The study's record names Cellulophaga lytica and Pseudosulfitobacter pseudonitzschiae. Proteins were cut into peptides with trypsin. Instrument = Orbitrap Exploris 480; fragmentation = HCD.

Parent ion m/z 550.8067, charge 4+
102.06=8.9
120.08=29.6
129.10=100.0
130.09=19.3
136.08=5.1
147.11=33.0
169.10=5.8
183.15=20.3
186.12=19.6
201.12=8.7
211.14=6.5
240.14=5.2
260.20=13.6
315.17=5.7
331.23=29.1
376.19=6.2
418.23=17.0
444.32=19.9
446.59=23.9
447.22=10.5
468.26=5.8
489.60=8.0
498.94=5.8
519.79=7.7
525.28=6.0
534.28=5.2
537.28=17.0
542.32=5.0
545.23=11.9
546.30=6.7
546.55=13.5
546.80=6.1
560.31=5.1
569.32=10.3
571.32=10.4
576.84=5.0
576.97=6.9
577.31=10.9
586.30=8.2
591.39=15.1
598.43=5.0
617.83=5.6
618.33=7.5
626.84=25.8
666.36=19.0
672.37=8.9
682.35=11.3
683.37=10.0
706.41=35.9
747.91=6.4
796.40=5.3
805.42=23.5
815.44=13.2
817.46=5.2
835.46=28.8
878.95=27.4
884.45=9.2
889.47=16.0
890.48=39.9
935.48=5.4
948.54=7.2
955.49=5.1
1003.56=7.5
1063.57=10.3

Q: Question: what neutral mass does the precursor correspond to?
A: Applying (m/z − 1.00728) × 4 yields 2199.198 Da.

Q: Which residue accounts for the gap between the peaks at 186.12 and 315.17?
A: The match is glutamate (E): gap 129.05, residue mass 129.04.

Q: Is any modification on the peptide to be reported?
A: No modification to report.

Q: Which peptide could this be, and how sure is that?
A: GKEQKPNQKVDIEDFIAIK
Assignment confidence: 99%

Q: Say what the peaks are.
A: 129.10 [y1-H2O] | 706.41 [y6] | 147.11 [y1] | 120.08 [imm(F)] | 331.23 [y3] | 835.46 [y7] | 878.95 [b15++] | 626.84 [b11++] | 805.42 [b14++] | 444.32 [y4] | 186.12 [b2] | 130.09 [y1-NH3] | 537.28 [b14+++] | 418.23 [y7++] | 591.39 [y5] | 260.20 [y2] | 546.55 [precursor-NH3++++] | 815.44 [y14++] | 682.35 [int PNQKVD] | 571.32 [b5] | 569.32 [b10++] | 1063.57 [y9] | 683.37 [b12++] | 672.37 [y17+++] | 102.06 [imm(E)] | 586.30 [b15+++] | 519.79 [b9++] | 618.33 [b11-NH3++] | 948.54 [y8] | 546.30 [precursor-H2O++++] | 747.91 [b13++] | 376.19 [int DFI] | 546.80 [precursor-NH3++++ isotope] | 498.94 [b13+++] | 169.10 [b2-NH3] | 468.26 [int QKPN] | 315.17 [b3] | 617.83 [b11-H2O++] | 935.48 [b16++] | 796.40 [b14-H2O++] | 817.46 [y7-H2O] | 560.31 [b10-H2O++]

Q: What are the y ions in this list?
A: y1, y2, y3, y4, y5, y6, y7, y8, y9, y14 and y17.

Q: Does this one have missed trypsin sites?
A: Cleavage was missed after K2 and K9, for a total of 2.